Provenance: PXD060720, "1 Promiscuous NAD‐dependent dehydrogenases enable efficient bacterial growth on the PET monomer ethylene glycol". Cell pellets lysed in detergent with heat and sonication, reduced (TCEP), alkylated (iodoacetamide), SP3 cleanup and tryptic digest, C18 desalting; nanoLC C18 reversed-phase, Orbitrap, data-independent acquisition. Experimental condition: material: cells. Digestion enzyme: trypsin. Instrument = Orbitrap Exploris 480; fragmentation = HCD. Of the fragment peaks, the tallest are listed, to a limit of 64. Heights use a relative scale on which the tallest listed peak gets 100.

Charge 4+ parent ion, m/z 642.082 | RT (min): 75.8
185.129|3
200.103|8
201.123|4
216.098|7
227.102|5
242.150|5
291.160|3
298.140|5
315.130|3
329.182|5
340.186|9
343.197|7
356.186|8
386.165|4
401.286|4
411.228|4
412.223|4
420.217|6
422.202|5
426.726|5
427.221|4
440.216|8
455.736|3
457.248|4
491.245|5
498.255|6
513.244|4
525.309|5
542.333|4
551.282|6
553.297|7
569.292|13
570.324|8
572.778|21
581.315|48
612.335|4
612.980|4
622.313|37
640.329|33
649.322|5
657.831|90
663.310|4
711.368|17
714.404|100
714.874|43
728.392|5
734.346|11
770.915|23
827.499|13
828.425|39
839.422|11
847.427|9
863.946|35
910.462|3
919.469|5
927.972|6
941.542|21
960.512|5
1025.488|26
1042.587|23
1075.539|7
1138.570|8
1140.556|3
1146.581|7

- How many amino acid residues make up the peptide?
  It contains 24 residues.

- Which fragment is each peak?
  * 581.32 = y5
* 291.16 = y5++
* 426.73 = y7++ +RD
* 491.25 = y8++ +E
* 572.78 = y9++ +Y
* 622.31 = y10++ +V
* 657.83 = y11++ +A
* 770.92 = y13++ +LL
* 828.43 = y14++ +D
* 863.95 = y15++ +A
* 927.97 = y16++ +Q
* 298.14 = b3 +APE
* 411.23 = b4 +L
* 498.26 = b5 +S
* 569.29 = b6 +A
* 640.33 = b7 +A
* 711.37 = b8 +A
* 839.42 = b9 +Q
* 910.46 = b10 +A
* 1025.49 = b11 +D
* 1138.57 = b12 +L
* 649.32 = y11-NH3++
* 919.47 = y16-NH3++
* 551.28 = b6-H2O
* 612.34 = a7
* 185.13 = internal LA
* 200.10 = internal AQ
* 201.12 = internal LS
* 227.10 = internal PE
* 315.13 = internal QAD
* 340.19 = internal PEL
* 343.20 = internal LSAA
* 386.17 = internal AQAD
* 427.22 = internal PELS

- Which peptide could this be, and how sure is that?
  APELSAAAQADLLAVYERDPATHR
Confidence: probable

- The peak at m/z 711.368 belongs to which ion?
  The peak at m/z 711.368 comes from b8, that is, the first 8 residues (APELSAAA), charge 1+.

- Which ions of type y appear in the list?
  y5, y7, y8, y9, y10, y11, y13, y14, y15 and y16.

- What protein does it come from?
  Serine acetyltransferase (Pden_2885, A1B625), residues 87 to 110.